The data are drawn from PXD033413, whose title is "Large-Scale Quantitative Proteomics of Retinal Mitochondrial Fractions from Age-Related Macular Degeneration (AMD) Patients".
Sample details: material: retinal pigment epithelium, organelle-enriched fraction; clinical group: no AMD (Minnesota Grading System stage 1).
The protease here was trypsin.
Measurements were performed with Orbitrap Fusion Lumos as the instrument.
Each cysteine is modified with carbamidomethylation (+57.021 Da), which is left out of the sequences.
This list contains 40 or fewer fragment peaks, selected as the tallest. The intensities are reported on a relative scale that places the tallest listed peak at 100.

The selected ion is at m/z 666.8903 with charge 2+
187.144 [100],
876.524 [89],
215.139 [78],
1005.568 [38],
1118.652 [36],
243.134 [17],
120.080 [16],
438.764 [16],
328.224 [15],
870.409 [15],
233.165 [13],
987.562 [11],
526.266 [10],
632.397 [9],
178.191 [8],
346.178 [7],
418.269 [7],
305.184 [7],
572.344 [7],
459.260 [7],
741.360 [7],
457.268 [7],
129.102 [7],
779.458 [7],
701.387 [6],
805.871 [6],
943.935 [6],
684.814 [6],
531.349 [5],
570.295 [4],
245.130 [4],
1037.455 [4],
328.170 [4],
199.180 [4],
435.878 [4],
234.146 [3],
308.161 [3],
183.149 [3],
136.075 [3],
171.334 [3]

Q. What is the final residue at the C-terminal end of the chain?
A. Lysine [K].

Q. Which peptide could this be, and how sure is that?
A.
- TLIEPFTLLASK 0.99

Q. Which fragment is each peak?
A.
Imm-F: 120.080
y1-H2O: 129.102
a2: 187.144
b2: 215.139
y2: 234.146
IE internal: 243.134
PF internal: 245.130
y3: 305.184
b3: 328.224
PFT internal: 346.178
y4: 418.269
y8^2+: 438.764
b4: 457.268
PFTL internal: 459.260
y5: 531.349
PFTLL internal: 572.344
y6: 632.397
b6: 701.387
y7: 779.458
y8: 876.524
y9-H2O: 987.562
y9: 1005.568
y10: 1118.652